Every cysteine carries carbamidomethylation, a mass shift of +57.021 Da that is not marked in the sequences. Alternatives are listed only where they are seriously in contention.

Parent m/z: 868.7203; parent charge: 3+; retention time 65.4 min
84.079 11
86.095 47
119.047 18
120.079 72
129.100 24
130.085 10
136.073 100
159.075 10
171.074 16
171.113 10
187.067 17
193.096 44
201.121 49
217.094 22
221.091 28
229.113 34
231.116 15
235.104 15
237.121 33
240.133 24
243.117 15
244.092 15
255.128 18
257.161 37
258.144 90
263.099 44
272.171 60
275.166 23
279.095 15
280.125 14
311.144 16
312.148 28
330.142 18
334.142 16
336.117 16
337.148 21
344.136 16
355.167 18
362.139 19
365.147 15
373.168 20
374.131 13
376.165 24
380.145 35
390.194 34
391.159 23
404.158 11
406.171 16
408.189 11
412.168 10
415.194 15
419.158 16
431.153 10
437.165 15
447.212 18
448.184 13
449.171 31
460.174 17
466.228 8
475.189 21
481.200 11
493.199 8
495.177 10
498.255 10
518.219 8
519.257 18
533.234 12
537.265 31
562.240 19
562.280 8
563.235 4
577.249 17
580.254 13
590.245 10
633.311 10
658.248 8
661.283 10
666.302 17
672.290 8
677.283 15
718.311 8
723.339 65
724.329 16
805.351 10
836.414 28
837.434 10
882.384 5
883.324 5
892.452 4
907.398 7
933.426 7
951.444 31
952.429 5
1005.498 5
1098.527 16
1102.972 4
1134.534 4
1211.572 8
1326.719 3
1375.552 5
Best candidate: GASGGYSVGYDTYDLFDLGEFDQK (confidence 99%)
Modifications: none
Elemental formula: C117H162N26O42
Theoretical neutral mass: 2603.1340 Da
Error: +1.9 ppm
Bonds covered: 12 of 23
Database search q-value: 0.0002
Neutral mass: 2603.139 Da
Order taken from the database: G1-G5, V8-D14, Q23-K24
Fragment matches: 84.08 [imm(K-NH3)] | 86.10 [imm(L/I)] | 120.08 [imm(F)] | 129.10 [y1-H2O] | 130.09 [y1-NH3] | 136.07 [imm(Y)] | 257.16 [y2-H2O] | 258.14 [y2-NH3] | 275.17 [y2] | 330.14 [b5] | 334.14 [internal GEF] | 336.12 [internal GYD] | 362.14 [internal YDT-H2O] | 365.15 [internal SGGY] | 373.17 [y3-NH3] | 380.15 [internal YDT] | 390.19 [y3] | 391.16 [internal FDQ] | 437.17 [internal GYDT] | 449.17 [internal GEFD] | 475.19 [b6-H2O] | 493.20 [b6] | 495.18 [internal DTYD] | 519.26 [y4-H2O] | 537.27 [y4] | 562.24 [b7-H2O] | 563.24 [b7-H2O iso1] | 580.25 [b7] | 661.28 [b8-H2O] | 666.30 [y5] | 718.31 [b9-H2O] | 723.34 [y6] | 836.41 [y7] | 933.43 [y8-H2O] | 951.44 [y8] | 1098.53 [y9] | 1211.57 [y10] | 1375.55 [b14-H2O]

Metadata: Enzyme: trypsin.